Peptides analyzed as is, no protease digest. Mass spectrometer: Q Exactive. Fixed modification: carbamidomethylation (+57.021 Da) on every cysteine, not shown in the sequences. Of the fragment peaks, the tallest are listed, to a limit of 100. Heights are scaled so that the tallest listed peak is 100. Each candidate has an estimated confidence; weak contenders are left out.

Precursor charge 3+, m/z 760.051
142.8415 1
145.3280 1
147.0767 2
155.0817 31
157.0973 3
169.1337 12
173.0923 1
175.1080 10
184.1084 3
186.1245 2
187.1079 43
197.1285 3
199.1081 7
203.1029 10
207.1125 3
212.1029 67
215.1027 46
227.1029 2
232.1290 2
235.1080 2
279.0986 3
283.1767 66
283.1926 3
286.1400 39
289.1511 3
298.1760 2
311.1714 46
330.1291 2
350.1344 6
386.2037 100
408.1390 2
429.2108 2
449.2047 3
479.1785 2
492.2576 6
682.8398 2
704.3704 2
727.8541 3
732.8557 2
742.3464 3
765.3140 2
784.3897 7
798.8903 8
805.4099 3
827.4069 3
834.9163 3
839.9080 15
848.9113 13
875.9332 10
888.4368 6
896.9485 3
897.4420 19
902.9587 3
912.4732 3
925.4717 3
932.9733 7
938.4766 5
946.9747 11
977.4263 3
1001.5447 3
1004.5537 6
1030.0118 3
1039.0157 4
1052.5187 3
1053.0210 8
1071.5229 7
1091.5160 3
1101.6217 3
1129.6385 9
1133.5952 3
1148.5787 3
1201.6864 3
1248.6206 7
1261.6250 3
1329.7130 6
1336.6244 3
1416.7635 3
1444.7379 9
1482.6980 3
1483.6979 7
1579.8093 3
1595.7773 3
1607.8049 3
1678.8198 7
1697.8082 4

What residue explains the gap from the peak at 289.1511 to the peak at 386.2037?
Here the gap is 97.0526, a match for proline (P) with its residue mass of 97.0528.

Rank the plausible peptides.
DVAYDEAKERASFITPVPGGVG 0.99

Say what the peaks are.
mz,ion
386.20,y5
212.10,int(PGG)
311.17,int(VPGG)
215.10,b2
187.11,a2
286.14,b3
155.08,int(PG)
897.44,b16(2+)
839.91,b15-H2O(2+)
848.91,b15(2+)
169.13,int(PV-CO)
946.97,b17(2+)
175.11,y2
1053.02,b20(2+) isotope
199.11,int(TP)
1678.82,b15-H2O
350.13,int(AYD)
888.44,b16-H2O(2+)
1595.78,b14
1052.52,b20(2+)
279.10,int(YD)
157.10,y2-H2O
1482.70,b13
207.11,int(AY-CO)
449.20,b4
289.15,y4
197.13,int(PV)
408.14,int(YDE)
232.13,y3
479.18,int(AYDE)
235.11,int(AY)
298.18,int(TPV)

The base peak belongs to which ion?
The peak at m/z 386.2037 belongs to y5, i.e. the last 5 residues (PGGVG), charge 1+.

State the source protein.
C-1-tetrahydrofolate synthase, cytoplasmic (Mthfd1, Q922D8, Mus musculus), residues 255 to 276.